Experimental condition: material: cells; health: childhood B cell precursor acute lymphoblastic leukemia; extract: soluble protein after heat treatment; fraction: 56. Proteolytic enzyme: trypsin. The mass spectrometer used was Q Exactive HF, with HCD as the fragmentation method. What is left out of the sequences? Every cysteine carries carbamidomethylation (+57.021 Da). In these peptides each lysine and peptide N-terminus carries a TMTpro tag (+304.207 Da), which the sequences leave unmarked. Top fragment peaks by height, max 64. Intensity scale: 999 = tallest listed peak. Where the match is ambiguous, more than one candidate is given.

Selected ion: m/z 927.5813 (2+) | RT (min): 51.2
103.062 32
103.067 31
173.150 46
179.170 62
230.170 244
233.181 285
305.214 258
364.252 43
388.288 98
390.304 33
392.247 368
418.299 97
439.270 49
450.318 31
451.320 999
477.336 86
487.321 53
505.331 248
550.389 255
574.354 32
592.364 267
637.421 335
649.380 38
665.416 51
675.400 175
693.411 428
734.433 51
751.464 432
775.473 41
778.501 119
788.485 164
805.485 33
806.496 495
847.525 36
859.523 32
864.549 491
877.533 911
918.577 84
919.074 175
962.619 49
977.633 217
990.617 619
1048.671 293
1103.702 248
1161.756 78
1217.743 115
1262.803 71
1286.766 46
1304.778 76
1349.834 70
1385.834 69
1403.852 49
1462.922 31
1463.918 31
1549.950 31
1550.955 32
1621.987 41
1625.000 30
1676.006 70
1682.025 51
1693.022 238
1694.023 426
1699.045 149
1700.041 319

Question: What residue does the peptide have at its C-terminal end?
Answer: Lysine (K).

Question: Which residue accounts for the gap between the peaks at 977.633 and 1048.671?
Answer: A difference of 71.038 is observed; it matches alanine (A), residue mass 71.037.

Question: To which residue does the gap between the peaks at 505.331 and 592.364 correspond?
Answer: A residue mass of 87.032, that of serine (S), matches the observed gap of 87.033.

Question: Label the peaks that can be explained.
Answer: 305.214 is intact tag, 364.252 is a1, 392.247 is b1, 451.320 is y1, 477.336 is a2, 487.321 is b2-H2O, 505.331 is b2, 550.389 is y2, 574.354 is b3-H2O, 592.364 is b3, 637.421 is y3, 665.416 is a4, 675.400 is b4-H2O, 693.411 is b4, 734.433 is y4-NH3, 751.464 is y4, 778.501 is a5, 788.485 is b5-H2O, 806.496 is b5, 847.525 is y5-NH3, 859.523 is b6-H2O, 864.549 is y5, 877.533 is b6, 918.577 is parent-H2O++, 919.074 is parent-NH3++, 962.619 is a7, 977.633 is y6, 990.617 is b7, 1048.671 is y7, 1103.702 is b8, 1161.756 is y8, 1217.743 is b9, 1262.803 is y9, 1286.766 is b10-H2O, 1304.778 is b10, 1349.834 is y10, 1385.834 is b11-H2O, 1403.852 is b11, 1462.922 is y11, 1463.918 is y11 13C

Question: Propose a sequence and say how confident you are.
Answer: SLSTIAILNSVK (0.99)

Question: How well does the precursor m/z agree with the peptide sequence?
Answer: The calculated m/z equals 927.5814; accordingly, the error equals -0.1 ppm.

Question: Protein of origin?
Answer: Condensin-2 complex subunit D3 (NCAPD3, P42695), residues 1348 to 1359.

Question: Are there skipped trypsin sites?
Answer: No missed sites.

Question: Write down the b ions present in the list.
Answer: b1, b2, b3, b4, b5, b6, b7, b8, b9, b10 and b11.